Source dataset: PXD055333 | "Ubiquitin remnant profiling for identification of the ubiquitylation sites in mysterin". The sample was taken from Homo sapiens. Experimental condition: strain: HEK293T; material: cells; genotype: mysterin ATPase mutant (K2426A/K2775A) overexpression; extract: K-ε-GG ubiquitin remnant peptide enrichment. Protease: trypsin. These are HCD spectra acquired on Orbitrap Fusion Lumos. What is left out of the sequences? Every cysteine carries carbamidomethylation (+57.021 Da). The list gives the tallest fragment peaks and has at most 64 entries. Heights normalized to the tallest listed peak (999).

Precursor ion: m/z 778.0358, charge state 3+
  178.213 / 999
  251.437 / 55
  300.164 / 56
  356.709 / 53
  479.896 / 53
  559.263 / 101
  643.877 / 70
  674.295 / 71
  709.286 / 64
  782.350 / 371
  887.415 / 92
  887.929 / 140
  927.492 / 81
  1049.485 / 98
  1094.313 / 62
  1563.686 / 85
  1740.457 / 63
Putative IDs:
- VCGK(+114.04)PLPCGSLDFIHTCEK, 0.60
Measured neutral mass: 2331.086 Da
Annotated peaks: b4 (559.26); y5 (674.30); y13++ (782.35); y15++ (887.42); y13 (1563.69)